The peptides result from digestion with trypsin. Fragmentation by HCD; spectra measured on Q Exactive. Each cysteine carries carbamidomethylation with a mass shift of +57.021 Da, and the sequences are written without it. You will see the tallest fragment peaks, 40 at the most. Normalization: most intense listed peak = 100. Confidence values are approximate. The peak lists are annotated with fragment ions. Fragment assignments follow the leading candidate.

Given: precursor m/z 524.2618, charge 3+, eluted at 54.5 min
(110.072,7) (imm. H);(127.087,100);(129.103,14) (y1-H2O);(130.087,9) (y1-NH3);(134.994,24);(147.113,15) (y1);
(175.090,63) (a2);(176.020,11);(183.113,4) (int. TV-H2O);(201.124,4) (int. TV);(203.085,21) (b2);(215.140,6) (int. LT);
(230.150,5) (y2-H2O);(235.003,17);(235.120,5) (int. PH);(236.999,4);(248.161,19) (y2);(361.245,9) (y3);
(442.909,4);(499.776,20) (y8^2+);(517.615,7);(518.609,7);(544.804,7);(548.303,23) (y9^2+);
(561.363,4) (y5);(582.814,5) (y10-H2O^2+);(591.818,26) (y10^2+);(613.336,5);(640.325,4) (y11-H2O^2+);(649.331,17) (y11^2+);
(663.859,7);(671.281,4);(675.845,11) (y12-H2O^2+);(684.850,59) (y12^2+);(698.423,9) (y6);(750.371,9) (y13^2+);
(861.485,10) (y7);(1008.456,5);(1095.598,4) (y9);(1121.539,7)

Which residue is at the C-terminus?
Lysine [K].

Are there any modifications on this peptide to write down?
No, none to report.

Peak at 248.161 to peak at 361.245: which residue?
Difference 113.084, in line with leucine or isoleucine (L/I) (residue mass 113.084).

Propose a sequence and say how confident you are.
AMADSPHYHTVLTK
Probability correct: 99%